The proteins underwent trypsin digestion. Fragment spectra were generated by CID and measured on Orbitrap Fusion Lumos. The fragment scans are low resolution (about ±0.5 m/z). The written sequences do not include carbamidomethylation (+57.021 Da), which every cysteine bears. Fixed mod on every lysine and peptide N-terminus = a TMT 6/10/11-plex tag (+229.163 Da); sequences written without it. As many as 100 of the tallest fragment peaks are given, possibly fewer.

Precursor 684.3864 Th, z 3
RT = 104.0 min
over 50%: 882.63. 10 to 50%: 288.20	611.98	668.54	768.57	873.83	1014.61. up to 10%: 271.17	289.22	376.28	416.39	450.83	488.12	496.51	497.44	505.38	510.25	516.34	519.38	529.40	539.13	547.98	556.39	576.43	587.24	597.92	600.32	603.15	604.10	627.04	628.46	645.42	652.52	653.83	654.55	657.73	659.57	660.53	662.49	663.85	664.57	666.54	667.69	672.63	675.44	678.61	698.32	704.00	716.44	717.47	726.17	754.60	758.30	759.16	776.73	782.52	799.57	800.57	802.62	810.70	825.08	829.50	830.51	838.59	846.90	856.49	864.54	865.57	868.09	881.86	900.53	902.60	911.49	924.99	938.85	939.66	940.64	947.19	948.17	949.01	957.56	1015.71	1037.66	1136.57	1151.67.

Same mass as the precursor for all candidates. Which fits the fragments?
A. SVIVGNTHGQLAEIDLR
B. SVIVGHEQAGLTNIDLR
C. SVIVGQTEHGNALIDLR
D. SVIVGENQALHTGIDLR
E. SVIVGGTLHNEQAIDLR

A

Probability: 99%
Ion assignments: 288.20 y2, 516.34 y4, 645.42 y5, 716.44 y6, 829.50 y7, 957.56 y8, 1014.61 y9, 1151.67 y10, 576.43 y10++, 529.40 b3, 628.46 b4, 799.57 b6, 900.53 b7, 519.38 b8++, 547.98 b9++, 611.98 b10++, 668.54 b11++, 704.00 b12++, 768.57 b13++, 825.08 b14++, 882.63 b15++, 782.52 b6-NH3, 873.83 b15-H2O++ or b15-NH3++, 717.47 y6 isotope, 800.57 b6 isotope, 830.51 y7 isotope, 1015.71 y9 isotope